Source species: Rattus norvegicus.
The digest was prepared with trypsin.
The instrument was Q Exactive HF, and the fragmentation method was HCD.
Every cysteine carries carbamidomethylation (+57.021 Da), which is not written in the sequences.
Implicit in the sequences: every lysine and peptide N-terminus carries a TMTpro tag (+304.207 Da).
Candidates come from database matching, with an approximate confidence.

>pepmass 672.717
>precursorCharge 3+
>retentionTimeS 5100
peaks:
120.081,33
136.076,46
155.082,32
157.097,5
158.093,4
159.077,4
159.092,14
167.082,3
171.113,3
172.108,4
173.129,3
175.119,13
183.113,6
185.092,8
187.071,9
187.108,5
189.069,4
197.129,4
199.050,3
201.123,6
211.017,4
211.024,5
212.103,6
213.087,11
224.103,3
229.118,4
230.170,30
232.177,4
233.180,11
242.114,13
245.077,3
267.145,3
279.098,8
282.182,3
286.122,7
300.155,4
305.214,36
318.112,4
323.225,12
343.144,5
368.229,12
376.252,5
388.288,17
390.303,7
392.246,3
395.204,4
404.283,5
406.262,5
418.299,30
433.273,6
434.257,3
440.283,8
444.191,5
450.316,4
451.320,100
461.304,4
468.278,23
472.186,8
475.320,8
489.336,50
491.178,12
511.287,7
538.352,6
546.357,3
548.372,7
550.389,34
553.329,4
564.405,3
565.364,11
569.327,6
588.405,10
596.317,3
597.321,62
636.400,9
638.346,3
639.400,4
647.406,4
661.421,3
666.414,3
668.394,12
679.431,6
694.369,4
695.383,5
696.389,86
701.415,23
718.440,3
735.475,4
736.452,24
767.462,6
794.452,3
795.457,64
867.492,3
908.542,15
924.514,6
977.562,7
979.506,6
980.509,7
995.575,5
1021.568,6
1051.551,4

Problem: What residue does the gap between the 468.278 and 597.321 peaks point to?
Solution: Gap of 129.043 observed, consistent with residue mass 129.043 for glutamate (E).

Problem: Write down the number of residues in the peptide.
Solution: The peptide is 13 residues long.

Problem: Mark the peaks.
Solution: 451.320 -> y1, 550.389 -> y2, 679.431 -> y3, 736.452 -> y4, 867.492 -> y5, 924.514 -> y6, 1021.568 -> y7, 511.287 -> y7++, 468.278 -> b1, 597.321 -> b2, 696.389 -> b3, 795.457 -> b4, 908.542 -> b5, 995.575 -> b6, 661.421 -> y3-H2O, 718.440 -> y4-H2O, 701.415 -> y11-H2O++, 977.562 -> b6-H2O, 440.283 -> a1, 569.327 -> a2, 668.394 -> a3, 767.462 -> a4, 155.082 -> internal PG, 157.097 -> internal SP-CO, 159.077 -> internal GE-CO, 167.082 -> internal SP-H2O, 173.129 -> internal LS-CO, 183.113 -> internal LS-H2O, 185.092 -> internal SP, 187.071 -> internal GE, 189.069 -> internal GM, 201.123 -> internal LS, 224.103 -> internal SPG-H2O, 229.118 -> internal EV, 242.114 -> internal SPG, 286.122 -> internal PGM, 318.112 -> internal MGE, 343.144 -> internal PGMG, 472.186 -> internal PGMGE, 136.076 -> Imm-Y, 305.214 -> intact tag

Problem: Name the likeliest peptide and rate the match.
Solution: YEVVLSPGMGEVK
Match confidence: 0.99